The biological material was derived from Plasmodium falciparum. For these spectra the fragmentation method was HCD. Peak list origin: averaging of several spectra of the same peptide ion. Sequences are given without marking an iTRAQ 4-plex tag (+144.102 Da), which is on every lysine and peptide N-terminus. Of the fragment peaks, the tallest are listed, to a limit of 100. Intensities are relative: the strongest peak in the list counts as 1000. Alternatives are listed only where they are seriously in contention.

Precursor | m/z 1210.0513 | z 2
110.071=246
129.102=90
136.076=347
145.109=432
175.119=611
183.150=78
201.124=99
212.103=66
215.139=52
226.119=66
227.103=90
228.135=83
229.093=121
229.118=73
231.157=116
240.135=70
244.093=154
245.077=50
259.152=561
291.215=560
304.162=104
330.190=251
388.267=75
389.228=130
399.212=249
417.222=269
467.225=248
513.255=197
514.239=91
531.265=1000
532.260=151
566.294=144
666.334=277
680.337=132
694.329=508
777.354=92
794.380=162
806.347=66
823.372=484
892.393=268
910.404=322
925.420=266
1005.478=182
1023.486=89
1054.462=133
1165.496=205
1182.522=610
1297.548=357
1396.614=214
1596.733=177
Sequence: NASNYESLVDQEMNNVYER
Match confidence: 99%
PTMs: only the fixed ones | Formula: C98[13C]3H155N28[15N]O38S | Calculated mass: 2418.0880 Da | Share of listed intensity explained: 86% | Bonds covered: 18 of 18
Annotated peaks: b4 (531.265) | y1 (175.119) | y9 (1182.522) | b1 (259.152) | b5 (694.329) | b6 (823.372) | cleaved tag (145.109) | y10 (1297.548) | immonium Y (136.076) | b7 (910.404) | a5 (666.334) | b3 (417.222) | b7-18 (892.393) | y7 (925.420) | b2 (330.190) | b3-18 (399.212) | y3 (467.225) | y11 (1396.614) | y9-17 (1165.496) | b4-18 (513.255) | b8-18 (1005.478) | y13 (1596.733) | y6 (794.380) | internal DQ (244.093) | b4+i (532.260) | y4 (566.294) | y8 (1054.462) | y5 (680.337) | a3 (389.228) | internal NN (229.093) | a1 (231.157) | y2 (304.162) | internal SL (201.124) | y6-17 (777.354) | b4-17 (514.239) | b8 (1023.486) | b6-17 (806.347)